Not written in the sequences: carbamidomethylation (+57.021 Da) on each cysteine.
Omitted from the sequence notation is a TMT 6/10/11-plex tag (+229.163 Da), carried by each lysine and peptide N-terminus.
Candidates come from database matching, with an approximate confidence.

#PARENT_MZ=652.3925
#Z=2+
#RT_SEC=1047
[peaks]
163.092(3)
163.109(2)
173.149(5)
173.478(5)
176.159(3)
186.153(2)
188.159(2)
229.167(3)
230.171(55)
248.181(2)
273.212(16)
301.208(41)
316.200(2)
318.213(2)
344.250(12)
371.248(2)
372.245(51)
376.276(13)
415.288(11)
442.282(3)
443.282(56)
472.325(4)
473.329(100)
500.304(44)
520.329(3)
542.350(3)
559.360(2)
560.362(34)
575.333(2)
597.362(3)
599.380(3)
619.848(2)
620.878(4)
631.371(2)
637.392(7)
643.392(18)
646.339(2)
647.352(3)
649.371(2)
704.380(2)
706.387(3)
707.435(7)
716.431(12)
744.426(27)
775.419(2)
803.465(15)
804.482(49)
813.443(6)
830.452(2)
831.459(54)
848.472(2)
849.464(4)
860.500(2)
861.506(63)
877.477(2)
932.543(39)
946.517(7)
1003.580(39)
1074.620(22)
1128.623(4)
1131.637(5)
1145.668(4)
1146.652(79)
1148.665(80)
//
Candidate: AAAGPFSPK - firm
PTMs: only the fixed ones | Formula: C55[13C]8H100N12[15N]2O15 | Calculated monoisotopic mass: 1302.7702 Da | Matched intensity: 72% | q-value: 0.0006 | Measured neutral mass: 1302.770 Da | Peptide ends: one end was not made by the enzyme
Matched peaks:
- 473.329: y2
- 861.506: y6
- 443.282: b3
- 230.171: intact tag
- 831.459: b7
- 372.245: b2
- 804.482: y5
- 500.304: b4
- 301.208: b1
- 932.543: y7
- 1003.580: y8
- 560.362: y3
- 744.426: b6
- 643.392: precursor-H2O 2+
- 273.212: a1
- 803.465: a7
- 376.276: y1
- 344.250: a2
- 716.431: a6
- 415.288: a3
- 707.435: y4
- 813.443: b7-H2O
- 597.362: b5
- 542.350: y3-H2O

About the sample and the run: The sample material stems from Chlamydomonas reinhardtii. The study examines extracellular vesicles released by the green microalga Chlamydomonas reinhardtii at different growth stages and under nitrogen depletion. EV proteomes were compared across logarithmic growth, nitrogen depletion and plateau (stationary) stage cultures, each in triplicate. Digestion was done with trypsin. The peptide ions were fragmented by HCD; the mass spectrometer was Orbitrap Fusion.